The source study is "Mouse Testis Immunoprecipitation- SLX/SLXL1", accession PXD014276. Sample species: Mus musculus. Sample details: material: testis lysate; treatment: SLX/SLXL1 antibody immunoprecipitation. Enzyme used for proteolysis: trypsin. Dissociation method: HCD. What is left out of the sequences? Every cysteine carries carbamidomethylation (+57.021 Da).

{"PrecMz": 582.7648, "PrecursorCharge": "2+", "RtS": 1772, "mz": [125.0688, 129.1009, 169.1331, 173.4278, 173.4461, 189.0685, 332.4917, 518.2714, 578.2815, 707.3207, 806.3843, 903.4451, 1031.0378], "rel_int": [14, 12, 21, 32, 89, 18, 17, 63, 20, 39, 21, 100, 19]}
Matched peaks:
ion	m/z
y_5	578.2815
y_6	707.3207
y_7	806.3843
y_8	903.4451
y_1-H2O	129.1009
Peptide call: CTPVESQSEK
Posterior probability: 0.90
Other candidates: n/a
PTMs: only the fixed ones | Precursor mass error: +1.9 ppm | Intensity explained: 41% | Bonds covered: 4 of 9 | Taxon: Mus musculus | Residues the ladder does not order: C1-T2, S6-K10